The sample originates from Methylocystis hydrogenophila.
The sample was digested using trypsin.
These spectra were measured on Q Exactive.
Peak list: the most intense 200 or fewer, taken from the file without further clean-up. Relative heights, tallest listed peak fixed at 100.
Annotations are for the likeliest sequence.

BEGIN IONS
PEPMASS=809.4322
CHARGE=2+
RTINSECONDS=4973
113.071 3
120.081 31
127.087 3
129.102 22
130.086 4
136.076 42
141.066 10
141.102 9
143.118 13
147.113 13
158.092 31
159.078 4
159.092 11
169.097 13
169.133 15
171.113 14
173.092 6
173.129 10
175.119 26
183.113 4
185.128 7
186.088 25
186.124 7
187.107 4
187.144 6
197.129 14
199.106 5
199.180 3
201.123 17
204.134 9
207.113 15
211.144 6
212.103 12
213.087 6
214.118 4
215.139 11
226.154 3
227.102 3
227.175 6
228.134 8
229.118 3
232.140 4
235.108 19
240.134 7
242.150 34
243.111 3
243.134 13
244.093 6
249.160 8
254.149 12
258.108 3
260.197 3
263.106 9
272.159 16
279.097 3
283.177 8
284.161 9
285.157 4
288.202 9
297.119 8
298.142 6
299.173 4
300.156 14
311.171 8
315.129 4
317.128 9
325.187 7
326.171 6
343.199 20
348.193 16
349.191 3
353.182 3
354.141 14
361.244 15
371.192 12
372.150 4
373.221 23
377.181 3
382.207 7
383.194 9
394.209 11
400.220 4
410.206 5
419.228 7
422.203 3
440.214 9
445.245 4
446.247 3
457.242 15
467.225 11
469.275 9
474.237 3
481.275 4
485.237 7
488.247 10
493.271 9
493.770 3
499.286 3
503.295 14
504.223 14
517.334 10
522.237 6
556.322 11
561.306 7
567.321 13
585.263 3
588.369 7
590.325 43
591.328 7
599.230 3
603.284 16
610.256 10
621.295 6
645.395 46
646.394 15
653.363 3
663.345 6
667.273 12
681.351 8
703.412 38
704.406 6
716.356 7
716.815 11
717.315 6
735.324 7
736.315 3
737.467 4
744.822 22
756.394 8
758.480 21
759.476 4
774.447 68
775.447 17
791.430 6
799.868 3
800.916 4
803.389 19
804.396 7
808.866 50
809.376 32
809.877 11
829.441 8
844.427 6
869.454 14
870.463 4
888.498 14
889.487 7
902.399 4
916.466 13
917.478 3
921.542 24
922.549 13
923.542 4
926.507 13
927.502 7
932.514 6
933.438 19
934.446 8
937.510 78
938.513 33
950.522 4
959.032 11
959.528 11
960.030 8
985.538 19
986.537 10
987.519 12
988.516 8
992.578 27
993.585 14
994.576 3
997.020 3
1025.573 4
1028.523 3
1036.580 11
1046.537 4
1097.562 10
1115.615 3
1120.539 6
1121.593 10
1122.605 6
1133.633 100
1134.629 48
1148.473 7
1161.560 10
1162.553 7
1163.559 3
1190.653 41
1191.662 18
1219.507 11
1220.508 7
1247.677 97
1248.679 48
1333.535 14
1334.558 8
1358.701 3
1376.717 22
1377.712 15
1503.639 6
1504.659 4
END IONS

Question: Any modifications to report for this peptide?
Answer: No, nothing to report.

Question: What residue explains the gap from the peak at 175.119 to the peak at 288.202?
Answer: Gap of 113.083 observed, consistent with residue mass 113.084 for leucine or isoleucine (L/I).

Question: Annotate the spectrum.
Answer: 175.119: y1 +R, 288.202: y2 +L, 503.295: y4 +SQ, 590.325: y5 +S, 703.412: y6 +L, 774.447: y7 +A, 937.510: y8 +Y, 1036.580: y9 +V, 1133.633: y10 +P, 567.321: y10^2, 1190.653: y11 +G, 1247.677: y12 +G, 1376.717: y13 +E, 242.150: b3 +AGL, 371.192: b4 +E, 485.237: b6 +GG, 681.351: b8 +PV, 844.427: b9 +Y, 158.092: y1-17, 1115.615: y10-18, 1358.701: y13-18, 353.182: b4-18, 410.206: b5-18, 467.225: b6-18, 663.345: b8-18, 1097.562: b12-18, 343.199: a4, 457.242: a6, 653.363: a8, 800.916: parent-17^2, 143.118: int. GL-28, 169.133: int. PV-28, 171.113: int. GL, 173.129: int. LS-28, 183.113: int. LS-18, 185.128: int. AL, 197.129: int. PV, 201.123: int. LS, 207.113: int. YA-28, 212.103: int. GGP, 215.139: int. LE-28, 235.108: int. YA, 243.134: int. LE, 244.093: int. EGG, 254.149: int. GPV, 272.159: int. ALS, 300.156: int. GLE, 311.171: int. GGPV, 348.193: int. YAL, 136.076: immonium Y, 591.328: y5 13C, 775.447: y7 13C, 938.513: y8 13C, 1134.629: y10 13C, 1191.662: y11 13C, 1248.679: y12 13C, 1377.712: y13 13C

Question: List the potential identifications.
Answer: AGLEGGPVYALSSQLR
Confidence: high, 99%
Other candidates: none close

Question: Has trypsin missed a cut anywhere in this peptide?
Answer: Count: 0.

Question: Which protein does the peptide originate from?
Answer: TIGR03862 family flavoprotein (F7D13_06285, A0ABX6ELD6, Methylocystis rosea), residues 239 to 254.

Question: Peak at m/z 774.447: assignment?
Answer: That's y7 at m/z 774.447, in other words the last 7 residues (ALSSQLR), charge 1+.

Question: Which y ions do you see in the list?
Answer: y1, y2, y4, y5, y6, y7, y8, y9, y10, y11, y12 and y13.